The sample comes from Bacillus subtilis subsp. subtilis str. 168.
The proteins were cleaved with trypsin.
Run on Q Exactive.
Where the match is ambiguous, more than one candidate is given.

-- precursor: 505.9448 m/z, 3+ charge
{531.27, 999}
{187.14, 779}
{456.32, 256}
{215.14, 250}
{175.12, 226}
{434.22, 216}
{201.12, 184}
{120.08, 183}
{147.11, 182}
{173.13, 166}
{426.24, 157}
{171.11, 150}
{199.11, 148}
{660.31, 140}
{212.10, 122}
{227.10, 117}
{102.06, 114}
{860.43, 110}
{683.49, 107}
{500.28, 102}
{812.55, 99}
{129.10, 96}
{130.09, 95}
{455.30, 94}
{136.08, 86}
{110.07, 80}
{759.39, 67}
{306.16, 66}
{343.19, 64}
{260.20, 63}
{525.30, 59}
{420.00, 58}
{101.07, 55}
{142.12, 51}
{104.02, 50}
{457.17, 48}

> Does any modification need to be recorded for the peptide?
No modifications to list.

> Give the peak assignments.
y1 175.12; y2 306.16; y4 434.22; y5 531.27; y6 660.31; y7 759.39; y8 860.43; b2 215.14; b5-H2O 426.24; a2 187.14; internal VT-CO 173.13; internal EP-CO 199.11; internal VT 201.12; internal EP 227.10; immonium E 102.06

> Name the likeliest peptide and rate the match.
TIASALVTVEPGAMR (prob. 0.99)